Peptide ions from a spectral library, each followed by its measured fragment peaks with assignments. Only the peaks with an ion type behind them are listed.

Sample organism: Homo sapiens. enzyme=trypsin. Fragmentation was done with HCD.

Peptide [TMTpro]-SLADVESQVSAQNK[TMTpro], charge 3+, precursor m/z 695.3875
```text
"169.097","3" [int. VS-H2O]
"187.071","5" [int. AD]
"187.107","6" [int. VS]
"198.087","4" [int. SQ-H2O]
"216.097","19" [int. SQ]
"229.118","6" [int. VE]
"305.216","17" [intact tag]
"392.250","7" [b1]
"451.321","38" [y1]
"505.331","11" [b2]
"548.331","4" [y2-NH3]
"565.363","30" [y2]
"576.370","12" [b3]
"676.397","10" [y3-NH3]
"691.396","100" [b4]
"693.426","13" [y3]
"764.462","13" [y4]
"790.462","40" [b5]
"834.467","7" [y5-NH3]
"851.491","23" [y5]
"919.505","29" [b6]
"950.567","5" [y6]
"988.527","9" [b7-H2O]
"1006.543","10" [b7]
"1106.600","5" [a8]
"1116.589","7" [b8-H2O]
"1134.589","7" [b8]
```
Reliability: very strong, 99%

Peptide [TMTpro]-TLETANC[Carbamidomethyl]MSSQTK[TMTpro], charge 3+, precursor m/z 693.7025
```text
"145.097","4" [int. TA-CO]
"173.092","5" [int. TA]
"186.087","10" [int. AN]
"216.098","6" [int. SQ]
"219.080","5" [int. MS]
"264.083","6" [int. C[Carbamidomethyl]M-CO]
"275.081","15" [int. NC[Carbamidomethyl]]
"287.135","8" [int. TAN]
"292.079","6" [int. C[Carbamidomethyl]M]
"305.215","16" [intact tag]
"331.712","7" [y3-H2O^2+]
"361.100","4" [int. C[Carbamidomethyl]MS-H2O]
"375.225","14" [y4-H2O^2+]
"379.111","6" [int. C[Carbamidomethyl]MS]
"406.262","18" [b1]
"451.322","100" [y1]
"519.348","29" [b2]
"534.360","5" [y2-H2O]
"552.369","84" [y2]
"620.393","7" [a3]
"648.391","75" [b3]
"662.414","5" [y3-H2O]
"663.401","19" [y3-NH3]
"680.428","18" [y3]
"721.444","5" [a4]
"731.427","35" [b4-H2O]
"749.438","64" [b4]
"767.460","31" [y4]
"792.479","7" [a5]
"802.464","18" [b5-H2O]
"820.475","65" [b5]
"836.482","9" [y5-H2O]
"837.470","8" [y5-NH3]
"854.492","36" [y5]
"906.525","7" [a6]
"934.517","51" [b6]
"985.530","8" [y6]
"1066.554","9" [a7]
"1094.546","12" [b7]
```
Reliability: strong, 90%